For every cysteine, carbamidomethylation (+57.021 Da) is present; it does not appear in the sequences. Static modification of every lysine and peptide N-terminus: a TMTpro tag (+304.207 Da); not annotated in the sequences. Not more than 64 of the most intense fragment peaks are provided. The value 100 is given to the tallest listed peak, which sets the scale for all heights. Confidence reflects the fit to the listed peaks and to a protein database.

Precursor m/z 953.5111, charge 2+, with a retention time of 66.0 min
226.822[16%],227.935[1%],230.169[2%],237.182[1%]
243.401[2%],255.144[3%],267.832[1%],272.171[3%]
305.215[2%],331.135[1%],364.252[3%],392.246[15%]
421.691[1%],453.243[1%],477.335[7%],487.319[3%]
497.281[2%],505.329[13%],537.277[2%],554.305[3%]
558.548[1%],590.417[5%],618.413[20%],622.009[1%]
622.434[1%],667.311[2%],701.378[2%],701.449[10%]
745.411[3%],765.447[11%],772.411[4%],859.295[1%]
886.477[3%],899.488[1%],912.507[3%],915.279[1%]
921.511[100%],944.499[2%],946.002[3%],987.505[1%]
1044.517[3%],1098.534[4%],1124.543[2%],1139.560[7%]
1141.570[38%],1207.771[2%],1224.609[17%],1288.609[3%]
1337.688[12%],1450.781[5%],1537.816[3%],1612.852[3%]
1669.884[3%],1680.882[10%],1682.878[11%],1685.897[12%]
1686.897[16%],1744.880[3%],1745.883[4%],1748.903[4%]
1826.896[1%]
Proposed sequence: SILM(ox)PGGGTAFGPQPR
How sure: 99%
Also possible: none
Calculated monoisotopic mass: 1905.0103 Da; Explained intensity: 69%
Marked peaks:
255.144 → y2-NH3
272.171 → y2
305.215 → cleaved tag
364.252 → a1
392.246 → b1
477.335 → a2
487.319 → b2-H2O
497.281 → y4
505.329 → b2
537.277 → y5-NH3
554.305 → y5
590.417 → a3
618.413 → b3
701.378 → y6
701.449 → b4-CH4SO
765.447 → b4
772.411 → y7
921.511 → precursor-CH4SO++
944.499 → precursor-H2O++
987.505 → y10
1044.517 → y11
1124.543 → y12-NH3
1141.570 → y12
1224.609 → y13-CH4SO
1288.609 → y13
1337.688 → y14-CH4SO
1450.781 → y15-CH4SO

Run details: The sample under study is from Bdellovibrio bacteriovorus HD100. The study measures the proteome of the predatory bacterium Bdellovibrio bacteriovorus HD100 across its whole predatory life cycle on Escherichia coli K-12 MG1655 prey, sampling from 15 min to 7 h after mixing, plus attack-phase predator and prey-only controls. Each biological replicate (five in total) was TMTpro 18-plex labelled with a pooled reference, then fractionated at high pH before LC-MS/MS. Sample conditions: strain: HD100 and K-12 MG1655; material: cell pellet; genotype: wild type; medium: Ca/HEPES buffer. Proteins were subjected to digestion with trypsin. MS instrument: Orbitrap Fusion Lumos.